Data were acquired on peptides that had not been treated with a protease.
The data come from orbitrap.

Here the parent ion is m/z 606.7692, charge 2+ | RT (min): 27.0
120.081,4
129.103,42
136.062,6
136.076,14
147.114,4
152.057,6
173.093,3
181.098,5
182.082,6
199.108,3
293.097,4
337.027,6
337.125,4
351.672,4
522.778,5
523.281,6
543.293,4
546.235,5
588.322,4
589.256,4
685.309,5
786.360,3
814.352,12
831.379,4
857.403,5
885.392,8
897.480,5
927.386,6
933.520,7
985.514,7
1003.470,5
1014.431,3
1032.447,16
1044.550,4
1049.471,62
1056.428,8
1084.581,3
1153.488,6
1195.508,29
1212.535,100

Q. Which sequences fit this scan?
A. {"REMEREAEY": "99%"}

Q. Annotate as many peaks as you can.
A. y1 = 182.08; y7 = 927.39; y8 = 1056.43; b4 = 546.24; b5 2+ = 351.67; b6 = 831.38; b5-NH3 = 685.31; b6-NH3 = 814.35; b7-NH3 = 885.39; b8-NH3 = 1014.43; p = 1212.54; imm(Y) = 136.08

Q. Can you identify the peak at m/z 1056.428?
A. The annotation at m/z 1056.428 is y8, which stands for the last 8 residues (EMEREAEY), charge 1+.